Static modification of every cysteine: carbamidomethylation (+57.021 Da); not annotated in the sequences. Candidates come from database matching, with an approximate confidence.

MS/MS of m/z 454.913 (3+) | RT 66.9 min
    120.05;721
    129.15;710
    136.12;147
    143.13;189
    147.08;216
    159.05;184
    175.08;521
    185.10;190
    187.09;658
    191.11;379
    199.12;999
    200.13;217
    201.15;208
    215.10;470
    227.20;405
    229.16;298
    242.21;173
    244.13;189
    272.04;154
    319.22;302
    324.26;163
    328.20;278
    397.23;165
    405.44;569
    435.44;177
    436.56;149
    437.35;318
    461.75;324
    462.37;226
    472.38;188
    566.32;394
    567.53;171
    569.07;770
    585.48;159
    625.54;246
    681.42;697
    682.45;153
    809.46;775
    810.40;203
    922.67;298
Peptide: LLDVIKDEFDR (0.99)
Monoisotopic mass: 1361.7191 Da
Explained intensity: 54%
Backbone bonds with an ion: 8 of 10
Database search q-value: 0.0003
From protein: MarR family transcriptional regulator (BK022_19590, A0A1S1P124)
Location: 40-50
Precursor neutral mass: 1361.717 Da
Residues the ladder does not order: D3-V4, F9-D10
Peak assignments: 199.12 = a2+; 809.46 = y6+; 569.07 = y9++; 120.05 = F immonium; 681.42 = y5+; 405.44 = y6++; 175.08 = y1+; 227.20 = b2+; 566.32 = y4+; 461.75 = y7++; 437.35 = y3+; 922.67 = y7+; 625.54 = y10++; 810.40 = y6+ isotope; 324.26 = b3-H2O+

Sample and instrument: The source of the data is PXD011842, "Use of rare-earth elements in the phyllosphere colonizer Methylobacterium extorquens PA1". The sample originates from Methylorubrum extorquens PA1. Sample conditions: strain: PA1; material: bacterial cells. Peptides were produced with trypsin as the protease. Instrument used: Orbitrap Fusion. Fragmentation used: HCD. Fragment m/z values are accurate only to about 0.5.